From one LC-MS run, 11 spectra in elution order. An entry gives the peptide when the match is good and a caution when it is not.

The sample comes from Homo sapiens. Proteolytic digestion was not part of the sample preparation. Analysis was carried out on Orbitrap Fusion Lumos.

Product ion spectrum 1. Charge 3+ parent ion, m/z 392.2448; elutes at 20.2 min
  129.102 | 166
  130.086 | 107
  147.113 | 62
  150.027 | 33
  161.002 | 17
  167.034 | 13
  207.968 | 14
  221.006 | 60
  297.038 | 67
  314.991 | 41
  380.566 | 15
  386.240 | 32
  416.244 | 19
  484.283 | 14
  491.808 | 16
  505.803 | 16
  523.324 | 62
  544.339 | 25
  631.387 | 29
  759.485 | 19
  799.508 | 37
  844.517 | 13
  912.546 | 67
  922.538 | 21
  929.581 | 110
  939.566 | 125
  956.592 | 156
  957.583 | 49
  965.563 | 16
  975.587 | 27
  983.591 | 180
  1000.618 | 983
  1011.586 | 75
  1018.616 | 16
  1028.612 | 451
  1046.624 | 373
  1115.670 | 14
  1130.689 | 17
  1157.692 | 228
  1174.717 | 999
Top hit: no confident match

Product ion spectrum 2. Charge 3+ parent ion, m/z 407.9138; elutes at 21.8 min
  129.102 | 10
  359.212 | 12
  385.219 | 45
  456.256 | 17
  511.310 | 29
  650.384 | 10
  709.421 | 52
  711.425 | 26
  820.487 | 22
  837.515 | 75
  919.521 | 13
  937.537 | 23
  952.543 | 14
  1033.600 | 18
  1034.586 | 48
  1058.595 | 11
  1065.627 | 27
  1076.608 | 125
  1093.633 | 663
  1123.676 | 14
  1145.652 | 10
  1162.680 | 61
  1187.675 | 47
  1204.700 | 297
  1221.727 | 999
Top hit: RLDAVRHARK
Match confidence: strong, 90%
Modified residues: none
Molecular formula: C51H92N22O13
Order taken from the database: V5-R6, H7-A8, R9-K10
Identified fragments: 1221.727 precursor | 837.515 y7 | 385.219 b3 | 511.310 y4 | 1065.627 y9 | 711.425 b6 | 820.487 y7-NH3 | 456.256 b4 | 952.543 y8 | 919.521 b8 | 1058.595 b9-NH3 | 650.384 y5-NH3 | 129.102 y1-H2O

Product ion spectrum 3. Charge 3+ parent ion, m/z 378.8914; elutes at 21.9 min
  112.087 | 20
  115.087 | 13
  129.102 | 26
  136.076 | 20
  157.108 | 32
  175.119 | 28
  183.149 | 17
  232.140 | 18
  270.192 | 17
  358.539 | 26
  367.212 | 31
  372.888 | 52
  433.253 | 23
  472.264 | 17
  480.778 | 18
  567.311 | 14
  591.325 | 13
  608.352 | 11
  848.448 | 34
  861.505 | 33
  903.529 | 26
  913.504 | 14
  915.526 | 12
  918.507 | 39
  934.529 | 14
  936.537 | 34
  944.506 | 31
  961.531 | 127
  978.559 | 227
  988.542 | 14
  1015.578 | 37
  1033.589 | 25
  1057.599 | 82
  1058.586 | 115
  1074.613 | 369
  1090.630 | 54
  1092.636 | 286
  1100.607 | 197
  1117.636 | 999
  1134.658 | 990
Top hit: RLYTGRRGR
Match confidence: strong, 90%
Modified residues: none
Molecular formula: C47H83N21O12
Order taken from the database: T4-G5
Identified fragments: 1134.658 precursor | 978.559 y8 | 961.531 y8-NH3 | 372.888 precursor-H2O^3 | 848.448 y7-NH3 | 157.108 y1-H2O | 175.119 y1 | 903.529 b7 | 433.253 b3 | 136.076 Imm-Y | 112.087 Imm-R-NH3 | 480.778 b8^2 | 232.140 y2 | 472.264 b8-NH3^2 | 270.192 b2 | 591.325 b5

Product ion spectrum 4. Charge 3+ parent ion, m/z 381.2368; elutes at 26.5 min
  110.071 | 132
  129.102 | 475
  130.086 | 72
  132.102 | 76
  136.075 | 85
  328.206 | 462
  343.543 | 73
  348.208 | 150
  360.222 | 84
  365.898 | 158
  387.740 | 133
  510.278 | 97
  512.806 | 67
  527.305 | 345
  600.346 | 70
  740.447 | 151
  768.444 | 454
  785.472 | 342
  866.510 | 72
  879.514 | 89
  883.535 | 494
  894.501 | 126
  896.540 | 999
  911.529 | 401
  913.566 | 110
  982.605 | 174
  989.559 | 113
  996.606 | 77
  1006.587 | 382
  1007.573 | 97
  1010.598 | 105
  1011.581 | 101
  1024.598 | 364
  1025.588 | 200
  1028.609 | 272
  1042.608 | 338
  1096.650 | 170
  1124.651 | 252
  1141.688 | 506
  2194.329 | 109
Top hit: RVAYKRHVL
Match confidence: strong, 90%
Modified residues: none
Molecular formula: C52H88N18O11
Order taken from the database: R1-R6
Identified fragments: 1141.688 precursor | 883.535 a7 | 911.529 b7 | 982.605 a8 | 387.740 b6^2 | 110.071 Imm-H | 894.501 b7-NH3 | 1010.598 b8 | 136.075 Imm-Y | 132.102 y1

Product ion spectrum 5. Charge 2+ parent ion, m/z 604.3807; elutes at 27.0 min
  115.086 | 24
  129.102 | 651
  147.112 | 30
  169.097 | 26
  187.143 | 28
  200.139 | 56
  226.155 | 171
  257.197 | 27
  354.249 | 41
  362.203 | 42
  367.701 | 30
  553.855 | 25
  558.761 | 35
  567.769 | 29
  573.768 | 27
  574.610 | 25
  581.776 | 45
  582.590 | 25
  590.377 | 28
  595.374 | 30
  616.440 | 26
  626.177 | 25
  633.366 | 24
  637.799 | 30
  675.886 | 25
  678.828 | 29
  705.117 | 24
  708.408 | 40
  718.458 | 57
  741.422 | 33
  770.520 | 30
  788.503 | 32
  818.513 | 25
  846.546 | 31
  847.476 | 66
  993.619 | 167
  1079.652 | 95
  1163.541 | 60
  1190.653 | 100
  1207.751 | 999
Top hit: TLFKSKISRK
Match confidence: strong, 90%
Modified residues: none
Molecular formula: C55H98N16O14
Order taken from the database: S5-I7, S8-R9
Identified fragments: 1207.751 precursor | 129.102 y1-H2O | 993.619 y8 | 718.458 y6 | 362.203 b3 | 846.546 y7 | 147.112 y1 | 595.374 precursor-H2O^2 | 187.143 a2 | 553.855 y9^2 | 818.513 b7

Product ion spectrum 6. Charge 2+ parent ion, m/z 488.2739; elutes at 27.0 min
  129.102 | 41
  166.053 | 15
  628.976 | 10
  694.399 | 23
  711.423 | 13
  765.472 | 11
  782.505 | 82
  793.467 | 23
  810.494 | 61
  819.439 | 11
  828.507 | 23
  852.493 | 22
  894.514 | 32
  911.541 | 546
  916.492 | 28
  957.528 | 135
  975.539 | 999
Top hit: RPRSTLVM[+15.9949]
Match confidence: strong, 90%
Modified residues: oxidation on M8
Molecular formula: C40H74N14O12S
Order taken from the database: P2-L6
Identified fragments: 975.539 precursor | 782.505 a7 | 810.494 b7 | 793.467 b7-NH3 | 694.399 b6-NH3 | 166.053 y1 | 711.423 b6 | 819.439 y7

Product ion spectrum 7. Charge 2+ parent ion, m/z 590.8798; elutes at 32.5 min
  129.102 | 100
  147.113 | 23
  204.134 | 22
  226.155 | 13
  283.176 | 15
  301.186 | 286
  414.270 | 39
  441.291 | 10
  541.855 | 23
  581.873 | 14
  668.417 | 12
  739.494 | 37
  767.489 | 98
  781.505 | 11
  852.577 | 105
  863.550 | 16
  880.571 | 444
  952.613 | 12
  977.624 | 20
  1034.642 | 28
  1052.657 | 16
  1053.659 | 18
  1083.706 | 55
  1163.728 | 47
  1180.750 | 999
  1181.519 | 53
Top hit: KTALKTILHR
Match confidence: strong, 90%
Modified residues: none
Molecular formula: C53H97N17O13
Order taken from the database: T2-A3, K5-R10
Identified fragments: 1180.750 precursor | 880.571 y7 | 301.186 b3 | 767.489 y6 | 414.270 b4 | 1034.642 y9-H2O | 1053.659 y9 13C | 1052.657 y9 | 863.550 y7-NH3 | 283.176 b3-H2O | 581.873 precursor-H2O^2

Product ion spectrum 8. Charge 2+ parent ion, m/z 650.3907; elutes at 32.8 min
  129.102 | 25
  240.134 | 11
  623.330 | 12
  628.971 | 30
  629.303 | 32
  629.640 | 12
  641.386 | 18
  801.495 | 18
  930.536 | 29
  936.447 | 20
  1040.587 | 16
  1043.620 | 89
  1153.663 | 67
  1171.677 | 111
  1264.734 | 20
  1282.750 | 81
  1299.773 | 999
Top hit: KQLEANRLSLK
Match confidence: very strong, 99%
Modified residues: none
Molecular formula: C56H102N18O17
Order taken from the database: A5-S9
Identified fragments: 1299.773 precursor | 1171.677 y10 | 1043.620 y9 | 1153.663 b10 | 930.536 y8 | 129.102 y1-H2O | 641.386 precursor-H2O^2 | 801.495 y7 | 1040.587 b9 | 240.134 b2-NH3

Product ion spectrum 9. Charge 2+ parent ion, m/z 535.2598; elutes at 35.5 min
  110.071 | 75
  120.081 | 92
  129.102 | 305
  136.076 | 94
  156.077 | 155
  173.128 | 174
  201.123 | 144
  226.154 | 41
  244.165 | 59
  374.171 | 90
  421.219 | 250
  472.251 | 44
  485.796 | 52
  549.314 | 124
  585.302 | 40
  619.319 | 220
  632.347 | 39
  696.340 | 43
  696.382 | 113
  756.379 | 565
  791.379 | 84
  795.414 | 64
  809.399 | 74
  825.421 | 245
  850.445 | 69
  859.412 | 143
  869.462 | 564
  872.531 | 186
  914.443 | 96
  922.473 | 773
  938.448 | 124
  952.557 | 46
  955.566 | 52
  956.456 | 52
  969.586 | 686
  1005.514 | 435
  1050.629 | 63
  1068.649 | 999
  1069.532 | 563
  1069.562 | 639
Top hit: [-17.0265]-QVYM[+15.9949]KPPAH
Match confidence: strong, 90%
Modified residues: cyclisation to pyroglutamate on the N-terminus and oxidation on M4
Molecular formula: C49H72N12O13S
Order taken from the database: Q1-V2, P6-A8
Identified fragments: 421.219 y4 | 156.077 y1 | 859.412 y7 | 549.314 y5 | 914.443 b8 | 136.076 Imm-Y | 374.171 b3 | 110.071 Imm-H | 850.445 b8-CH4SO | 795.414 y7-CH4SO | 585.302 b5-CH4SO | 632.347 y6-CH4SO

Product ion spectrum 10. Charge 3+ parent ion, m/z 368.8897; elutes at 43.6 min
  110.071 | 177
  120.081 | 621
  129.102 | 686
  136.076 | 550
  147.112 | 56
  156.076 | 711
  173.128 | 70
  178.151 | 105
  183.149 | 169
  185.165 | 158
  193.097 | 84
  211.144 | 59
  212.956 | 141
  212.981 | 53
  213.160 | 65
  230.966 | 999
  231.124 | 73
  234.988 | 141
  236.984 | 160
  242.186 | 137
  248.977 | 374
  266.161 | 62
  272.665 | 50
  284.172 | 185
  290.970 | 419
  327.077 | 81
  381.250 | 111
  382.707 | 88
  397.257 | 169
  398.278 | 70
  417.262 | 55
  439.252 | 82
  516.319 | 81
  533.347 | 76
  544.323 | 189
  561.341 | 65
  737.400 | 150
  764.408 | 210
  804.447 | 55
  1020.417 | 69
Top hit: KVLGYFLKH
Match confidence: very strong, 99%
Modified residues: none
Molecular formula: C55H85N13O11
Order taken from the database: K1-V2
Identified fragments: 156.076 y1 | 120.081 Imm-F | 136.076 Imm-Y | 764.408 y6 | 544.323 y4 | 284.172 y2 | 110.071 Imm-H | 397.257 y3 | 185.165 VL-CO internal | 242.186 LK internal | 381.250 b4-NH3 | 382.707 y6^2 | 439.252 y7^2 | 533.347 a5 | 398.278 b4 | 561.341 b5 | 213.160 VL internal | 266.161 y2-H2O | 211.144 b2-NH3 | 272.665 y4^2

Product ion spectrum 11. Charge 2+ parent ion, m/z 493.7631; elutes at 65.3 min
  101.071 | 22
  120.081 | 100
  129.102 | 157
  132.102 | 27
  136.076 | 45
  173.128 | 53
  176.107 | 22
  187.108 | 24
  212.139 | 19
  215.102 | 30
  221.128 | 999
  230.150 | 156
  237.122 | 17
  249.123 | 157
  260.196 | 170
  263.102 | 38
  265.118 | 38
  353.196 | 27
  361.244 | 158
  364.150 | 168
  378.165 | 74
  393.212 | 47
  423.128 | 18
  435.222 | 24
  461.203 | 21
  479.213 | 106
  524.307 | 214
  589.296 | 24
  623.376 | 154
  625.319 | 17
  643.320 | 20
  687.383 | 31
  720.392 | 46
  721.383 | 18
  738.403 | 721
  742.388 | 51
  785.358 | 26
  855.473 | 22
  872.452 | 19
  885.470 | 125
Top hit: TFDVYTKL
Match confidence: very strong, 99%
Modified residues: none
Molecular formula: C47H71N9O14
Order taken from the database: none
Identified fragments: 221.128 a2 | 738.403 y6 | 524.307 y4 | 260.196 y2 | 364.150 b3 | 361.244 y3 | 249.123 b2 | 230.150 TK internal | 623.376 y5 | 885.470 y7 | 479.213 DVYT internal | 120.081 Imm-F | 378.165 DVY internal | 393.212 YTK internal | 720.392 y6-H2O | 136.076 Imm-Y | 265.118 YT internal | 263.102 FD internal | 215.102 DV internal | 132.102 y1 | 187.108 DV-CO internal | 212.139 TK-H2O internal | 237.122 YT-CO internal